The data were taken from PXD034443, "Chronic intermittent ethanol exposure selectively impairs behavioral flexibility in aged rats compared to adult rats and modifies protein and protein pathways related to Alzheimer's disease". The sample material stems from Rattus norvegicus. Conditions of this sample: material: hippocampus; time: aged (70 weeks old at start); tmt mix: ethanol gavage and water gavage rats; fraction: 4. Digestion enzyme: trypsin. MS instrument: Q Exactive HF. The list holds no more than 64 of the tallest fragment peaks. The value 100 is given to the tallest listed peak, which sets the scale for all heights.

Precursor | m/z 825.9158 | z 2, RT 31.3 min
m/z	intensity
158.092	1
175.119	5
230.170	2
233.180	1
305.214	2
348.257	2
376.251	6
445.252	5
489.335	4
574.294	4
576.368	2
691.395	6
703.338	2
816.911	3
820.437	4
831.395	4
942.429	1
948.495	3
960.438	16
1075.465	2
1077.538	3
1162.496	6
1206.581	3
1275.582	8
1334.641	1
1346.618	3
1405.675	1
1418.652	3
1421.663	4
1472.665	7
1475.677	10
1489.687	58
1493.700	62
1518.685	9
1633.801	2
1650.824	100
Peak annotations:
- 175.119: y1
- 445.252: y4
- 574.294: y5
- 703.338: y6
- 831.395: y7
- 960.438: y8
- 1075.465: y9
- 1162.496: y10
- 1275.582: y11
- 376.251: b1
- 489.335: b2
- 576.368: b3
- 691.395: b4
- 820.437: b5
- 948.495: b6
- 1077.538: b7
- 1206.581: b8
- 1334.641: b9
- 1405.675: b10
- 158.092: y1-NH3
- 942.429: y8-H2O
- 348.257: a1
- 816.911: p-H2O^2
- 1650.824: p
- 305.214: cleaved tag
Proposed peptide: (tmtpro)-ALSDEQEEQAAR
P(correct): 99%
Modifications: a TMTpro tag on the N-terminus; Elemental formula: C61[13C]7H112N18[15N]2O27; Calculated monoisotopic mass: 1649.8181 Da; Protein match: PHD finger protein 24 (Phf24, A0A8I6GMB9); Protein positions: 239-250; Species: Rattus norvegicus; Neutral mass: 1649.817 Da; Order not shown by the fragments: none